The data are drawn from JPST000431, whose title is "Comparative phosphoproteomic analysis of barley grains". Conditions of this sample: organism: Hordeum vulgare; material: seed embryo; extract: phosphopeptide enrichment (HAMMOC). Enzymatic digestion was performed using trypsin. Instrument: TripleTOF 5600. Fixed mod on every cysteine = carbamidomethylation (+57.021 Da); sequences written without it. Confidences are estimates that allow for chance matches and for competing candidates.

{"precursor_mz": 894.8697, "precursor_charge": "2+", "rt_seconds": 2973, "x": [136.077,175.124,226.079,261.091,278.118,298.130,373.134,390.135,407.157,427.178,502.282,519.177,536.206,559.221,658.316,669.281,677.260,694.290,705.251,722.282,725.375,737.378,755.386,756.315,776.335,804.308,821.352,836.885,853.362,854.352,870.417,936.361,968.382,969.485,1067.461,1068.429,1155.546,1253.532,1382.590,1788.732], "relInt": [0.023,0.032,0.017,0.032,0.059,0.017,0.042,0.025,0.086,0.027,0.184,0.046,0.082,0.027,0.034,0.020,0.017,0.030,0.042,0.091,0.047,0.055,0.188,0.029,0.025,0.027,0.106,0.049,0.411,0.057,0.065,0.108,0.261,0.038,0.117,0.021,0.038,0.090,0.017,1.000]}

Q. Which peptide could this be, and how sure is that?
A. YNEEWVDPSS[Phospho]PMVR [0.98]

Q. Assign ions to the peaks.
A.
1788.732  parent
853.362  y7
968.382  y8
755.386  y7-H3PO4
502.282  y4
1067.461  y9
936.361  b7
821.352  b6
722.282  b5
1253.532  y10
407.157  b3
536.206  b4
870.417  y8-H3PO4
278.118  b2
519.177  b4-NH3
373.134  NEE internal
705.251  b5-NH3
969.485  y9-H3PO4
1155.546  y10-H3PO4
261.091  b2-NH3
694.290  a5
756.315  y6
804.308  b6-NH3
427.178  y7++
390.135  b3-NH3
136.077  imm(Y)
669.281  y5
1382.590  y11

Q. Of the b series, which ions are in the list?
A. b2, b3, b4, b5, b6 and b7.

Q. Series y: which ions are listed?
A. y4, y5, y6, y7, y8, y9, y10 and y11.

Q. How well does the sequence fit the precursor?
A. m/z (calc) = 894.8686; error = +1.3 ppm.

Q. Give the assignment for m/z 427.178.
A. The peak at m/z 427.178 is the ion y7++, which here means the last 7 residues (PSSPMVR), charge 2+.